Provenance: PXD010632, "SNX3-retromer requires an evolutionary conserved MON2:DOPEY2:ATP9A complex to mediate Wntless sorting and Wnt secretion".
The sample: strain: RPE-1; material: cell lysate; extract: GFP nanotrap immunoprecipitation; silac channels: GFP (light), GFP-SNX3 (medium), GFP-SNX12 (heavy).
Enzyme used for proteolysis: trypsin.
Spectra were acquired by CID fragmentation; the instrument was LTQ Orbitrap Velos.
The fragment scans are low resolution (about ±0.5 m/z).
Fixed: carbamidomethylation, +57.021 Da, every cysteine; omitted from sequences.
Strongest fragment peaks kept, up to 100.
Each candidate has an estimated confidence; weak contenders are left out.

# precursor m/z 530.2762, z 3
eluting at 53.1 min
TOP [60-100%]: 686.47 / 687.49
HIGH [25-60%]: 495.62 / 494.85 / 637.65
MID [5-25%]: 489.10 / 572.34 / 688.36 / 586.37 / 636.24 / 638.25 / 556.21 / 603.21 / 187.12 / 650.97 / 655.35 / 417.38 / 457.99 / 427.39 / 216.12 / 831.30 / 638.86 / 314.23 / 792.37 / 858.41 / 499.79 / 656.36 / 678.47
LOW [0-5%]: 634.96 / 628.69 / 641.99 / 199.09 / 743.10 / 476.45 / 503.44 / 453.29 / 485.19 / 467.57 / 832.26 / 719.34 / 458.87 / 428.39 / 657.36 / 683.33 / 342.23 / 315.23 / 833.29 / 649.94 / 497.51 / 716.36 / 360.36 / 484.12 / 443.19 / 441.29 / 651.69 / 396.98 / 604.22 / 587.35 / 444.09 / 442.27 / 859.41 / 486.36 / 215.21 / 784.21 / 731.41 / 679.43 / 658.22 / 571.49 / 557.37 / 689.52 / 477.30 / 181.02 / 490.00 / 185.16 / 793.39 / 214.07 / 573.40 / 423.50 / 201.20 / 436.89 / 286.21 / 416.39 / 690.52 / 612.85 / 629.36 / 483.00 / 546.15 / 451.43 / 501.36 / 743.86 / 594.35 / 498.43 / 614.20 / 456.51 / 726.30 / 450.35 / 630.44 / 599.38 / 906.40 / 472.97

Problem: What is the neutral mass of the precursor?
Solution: 1587.807 Da; that is (m/z − 1.00728) times 3.

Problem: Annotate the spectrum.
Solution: y(1) = 185.16 | b(2) = 216.12 | y(2) = 314.23 | y(3) = 443.19 | y(4) = 556.21 | y(4) iso1 = 557.37 | y(9) 2+ = 572.34 | y(10) 2+ = 637.65 | y(5) = 655.35 | y(6) = 792.37 | y(6) iso1 = 793.39

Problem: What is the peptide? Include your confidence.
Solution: SQVMTHLHVIEER(+10.01)
Conf.: 0.99

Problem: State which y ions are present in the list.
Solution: y1, y2, y3, y4, y5, y6, y9 and y10.

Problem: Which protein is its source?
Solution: Amyloid beta precursor like protein 2 (APLP2, Q06481), residues 527 to 539.